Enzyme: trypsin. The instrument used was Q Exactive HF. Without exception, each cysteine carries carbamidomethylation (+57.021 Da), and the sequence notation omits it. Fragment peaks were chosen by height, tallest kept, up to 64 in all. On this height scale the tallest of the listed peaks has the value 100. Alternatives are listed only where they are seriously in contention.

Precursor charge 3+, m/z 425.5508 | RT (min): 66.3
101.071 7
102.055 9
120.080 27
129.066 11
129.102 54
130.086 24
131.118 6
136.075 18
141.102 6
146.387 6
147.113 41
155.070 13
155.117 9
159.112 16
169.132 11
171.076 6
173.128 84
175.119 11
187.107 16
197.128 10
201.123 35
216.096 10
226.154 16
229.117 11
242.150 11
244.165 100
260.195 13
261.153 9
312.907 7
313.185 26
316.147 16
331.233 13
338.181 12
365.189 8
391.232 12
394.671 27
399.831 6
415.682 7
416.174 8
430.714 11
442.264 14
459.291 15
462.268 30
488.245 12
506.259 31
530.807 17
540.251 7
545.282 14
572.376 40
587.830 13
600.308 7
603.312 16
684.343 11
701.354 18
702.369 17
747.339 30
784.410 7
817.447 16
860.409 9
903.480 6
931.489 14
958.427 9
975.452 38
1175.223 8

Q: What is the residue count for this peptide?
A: Number of residues: 11.

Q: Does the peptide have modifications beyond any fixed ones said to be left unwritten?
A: No, none to report.

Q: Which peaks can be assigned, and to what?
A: imm F at 120.080, y1-H2O at 129.102, y1-NH3 at 130.086, y1 at 147.113, a2 at 159.112, b2 at 187.107, y2 at 261.153, int SID at 316.147, y7^2+ at 430.714, y4 at 545.282, y6 at 747.339, y7 at 860.409, y8-NH3 at 958.427, y8 at 975.452

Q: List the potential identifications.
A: VSIDISDHFNK
Posterior probability: 99%
Likely co-fragmented peptide: KFTEPVIQALK (3+, m/z 425.26): y2 at 260.195, y3 at 331.233, y4 at 459.291, b4 at 506.259, y5 at 572.376, b5 at 603.312